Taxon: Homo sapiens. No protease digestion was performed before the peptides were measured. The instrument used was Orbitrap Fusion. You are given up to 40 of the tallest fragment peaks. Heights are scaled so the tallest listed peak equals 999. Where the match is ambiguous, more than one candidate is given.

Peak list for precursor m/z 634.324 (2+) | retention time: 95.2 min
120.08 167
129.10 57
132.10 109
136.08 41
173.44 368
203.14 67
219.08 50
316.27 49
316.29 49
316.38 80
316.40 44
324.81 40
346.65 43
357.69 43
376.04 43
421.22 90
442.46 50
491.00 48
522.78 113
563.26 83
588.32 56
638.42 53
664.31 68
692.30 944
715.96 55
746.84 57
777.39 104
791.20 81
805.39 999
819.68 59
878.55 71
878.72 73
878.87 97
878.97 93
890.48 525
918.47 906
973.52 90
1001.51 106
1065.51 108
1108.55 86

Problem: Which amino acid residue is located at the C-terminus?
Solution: L/I, leucine or isoleucine.

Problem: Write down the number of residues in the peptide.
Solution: It has 10 residues.

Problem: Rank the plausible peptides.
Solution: REYNELLM(+15.99)AI (99%)

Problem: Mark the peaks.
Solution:
y1 132.10
y2 203.14
b4 563.26
b5 692.30
b5^2+ 346.65
b6 805.39
b7 918.47
b8 1065.51
b8-CH4SO 1001.51
a3 421.22
a5 664.31
a6 777.39
a7 890.48
int M(+15.99)A 219.08
immonium Y 136.08

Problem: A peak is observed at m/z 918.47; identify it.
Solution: Identity of m/z 918.47: b7 - the first 7 residues (REYNELL), charge 1+.

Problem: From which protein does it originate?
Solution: Exostosin-2 (EXT2, Q93063), residues 128 to 137.

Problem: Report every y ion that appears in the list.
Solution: y1 and y2.